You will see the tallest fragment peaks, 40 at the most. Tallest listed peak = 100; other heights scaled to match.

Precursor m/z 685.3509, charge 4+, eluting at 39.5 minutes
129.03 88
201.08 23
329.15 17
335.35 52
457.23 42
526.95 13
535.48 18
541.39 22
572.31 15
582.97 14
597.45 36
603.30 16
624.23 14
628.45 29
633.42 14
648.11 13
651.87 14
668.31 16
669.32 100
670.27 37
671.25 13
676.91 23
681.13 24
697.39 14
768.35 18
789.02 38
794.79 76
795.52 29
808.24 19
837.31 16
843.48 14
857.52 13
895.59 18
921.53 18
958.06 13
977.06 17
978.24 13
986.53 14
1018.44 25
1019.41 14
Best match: DIKPEIKDNGDGTHTVSYVPDKPGR
Certainty: high
Molecular formula: C118H188N34O41; Monoisotopic mass: 2737.3671 Da; Bond coverage: 11 of 24; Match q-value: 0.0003; Source protein: Calponin-homology (CH) domain-containing protein (A0A913WYH0); Residues: 1678-1702; Precursor neutral mass: 2737.374 Da; Order taken from the database: D1-K3, P4-K7, D8-N9, G10-T15, P23-R25
Fragment assignments: {"201.08": "a2", "329.15": "y3", "335.35": "y6^2+", "457.23": "y4", "541.39": "b15^3+", "572.31": "y5", "603.30": "b17^3+", "668.31": "a6", "669.32": "y6", "670.27": "y6 M+1", "681.13": "prec-H2O^4+", "768.35": "y7", "794.79": "y22^3+", "843.48": "y16^2+", "895.59": "b17-H2O^2+", "921.53": "b8-H2O", "958.06": "y18^2+", "977.06": "b18-H2O^2+", "1018.44": "y9", "1019.41": "y9 M+1"}

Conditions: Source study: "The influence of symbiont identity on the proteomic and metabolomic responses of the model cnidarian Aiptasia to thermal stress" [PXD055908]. The sample analysed here came from Exaiptasia diaphana. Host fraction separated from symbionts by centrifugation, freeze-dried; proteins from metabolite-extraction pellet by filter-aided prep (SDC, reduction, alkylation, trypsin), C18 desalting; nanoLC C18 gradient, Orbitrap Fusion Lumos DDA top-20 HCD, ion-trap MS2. Experimental condition: material: host tissue fraction (symbionts removed). Proteins were digested with trypsin. The peptide ions were fragmented by HCD; the mass spectrometer was Orbitrap Fusion Lumos. Fragment masses are of low resolution, good to about 0.5 m/z.